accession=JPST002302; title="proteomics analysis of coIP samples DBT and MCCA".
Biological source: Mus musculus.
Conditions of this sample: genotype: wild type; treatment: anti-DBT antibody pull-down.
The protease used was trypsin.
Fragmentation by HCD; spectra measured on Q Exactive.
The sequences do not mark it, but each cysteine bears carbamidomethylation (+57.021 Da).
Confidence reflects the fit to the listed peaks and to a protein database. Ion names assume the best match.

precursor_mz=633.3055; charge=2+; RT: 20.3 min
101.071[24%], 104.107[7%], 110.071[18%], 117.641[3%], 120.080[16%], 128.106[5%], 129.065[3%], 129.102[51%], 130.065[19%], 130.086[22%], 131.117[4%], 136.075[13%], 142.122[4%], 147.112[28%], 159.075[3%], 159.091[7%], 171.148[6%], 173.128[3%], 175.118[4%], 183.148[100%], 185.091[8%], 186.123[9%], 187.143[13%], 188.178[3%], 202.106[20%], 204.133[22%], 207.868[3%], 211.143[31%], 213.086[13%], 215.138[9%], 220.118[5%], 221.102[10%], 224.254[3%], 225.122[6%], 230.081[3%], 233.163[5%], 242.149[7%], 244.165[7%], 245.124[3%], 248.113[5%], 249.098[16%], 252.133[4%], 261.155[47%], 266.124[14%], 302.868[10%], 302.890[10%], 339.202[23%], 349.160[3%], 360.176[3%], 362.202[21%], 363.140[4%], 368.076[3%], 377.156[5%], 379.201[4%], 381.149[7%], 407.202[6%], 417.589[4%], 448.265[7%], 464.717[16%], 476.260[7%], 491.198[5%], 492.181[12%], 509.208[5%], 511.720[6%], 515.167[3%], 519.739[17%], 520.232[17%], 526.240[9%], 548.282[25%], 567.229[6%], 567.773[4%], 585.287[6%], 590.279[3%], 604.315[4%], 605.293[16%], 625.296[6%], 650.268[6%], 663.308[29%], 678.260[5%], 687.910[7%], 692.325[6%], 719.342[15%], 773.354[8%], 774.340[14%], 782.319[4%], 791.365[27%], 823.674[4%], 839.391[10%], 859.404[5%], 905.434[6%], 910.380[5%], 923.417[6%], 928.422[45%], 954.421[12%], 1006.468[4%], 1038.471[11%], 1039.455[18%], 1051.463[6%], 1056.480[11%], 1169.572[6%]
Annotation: 120.080 [F immonium] | 129.102 [y1-H2O] | 130.086 [y1-NH3] | 147.112 [y1] | 187.143 [a2] | 215.138 [b2] | 379.201 [y3] | 526.240 [y9++] | 605.293 [y5] | 692.325 [y6] | 839.391 [y7] | 954.421 [y8] | 1051.463 [y9]
ID: ITPDFSPETMK - fairly high, 90%
Modified residues: none | Monoisotopic mass: 1264.6009 Da | Precursor error: -3.5 ppm | Bonds covered: 7 of 10 | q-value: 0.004 | Measured neutral mass: 1264.596 Da | Order taken from the database: I1-T2, P7-E8, T9-M10